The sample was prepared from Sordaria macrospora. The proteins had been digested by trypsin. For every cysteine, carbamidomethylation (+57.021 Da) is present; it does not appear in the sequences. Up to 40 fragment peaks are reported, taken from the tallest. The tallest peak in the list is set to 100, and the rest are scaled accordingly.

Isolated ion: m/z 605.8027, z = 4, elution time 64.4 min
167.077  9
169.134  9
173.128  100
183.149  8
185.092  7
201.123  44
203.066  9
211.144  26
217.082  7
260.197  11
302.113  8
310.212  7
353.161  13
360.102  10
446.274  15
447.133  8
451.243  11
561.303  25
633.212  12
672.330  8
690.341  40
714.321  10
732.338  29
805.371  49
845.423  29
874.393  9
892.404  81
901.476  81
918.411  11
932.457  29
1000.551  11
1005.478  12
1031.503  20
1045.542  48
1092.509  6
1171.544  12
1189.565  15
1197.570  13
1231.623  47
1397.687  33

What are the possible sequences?
TVITQDHHIWPSLSDEDWIK [very strong, 99%]

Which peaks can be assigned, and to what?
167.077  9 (?)
169.134  9 (?)
173.128  100 (a2+)
183.149  8 (?)
185.092  7 (int PS)
201.123  44 (b2+)
203.066  9 (int SD)
211.144  26 (?)
217.082  7 (?)
260.197  11 (y2+)
302.113  8 (int DW)
310.212  7 (?)
353.161  13 (?)
360.102  10 (int DED)
446.274  15 (y3+)
447.133  8 (int SDED)
451.243  11 (?)
561.303  25 (y4+)
633.212  12 (?)
672.330  8 (y5-H2O+)
690.341  40 (y5+)
714.321  10 (?)
732.338  29 (?)
805.371  49 (y6+)
845.423  29 (?)
874.393  9 (y7-H2O+)
892.404  81 (y7+)
901.476  81 (?)
918.411  11 (?)
932.457  29 (b8+)
1000.551  11 (?)
1005.478  12 (y8+)
1031.503  20 (?)
1045.542  48 (b9+)
1092.509  6 (y9+)
1171.544  12 (?)
1189.565  15 (y10+)
1197.570  13 (?)
1231.623  47 (b10+)
1397.687  33 (b12-H2O+)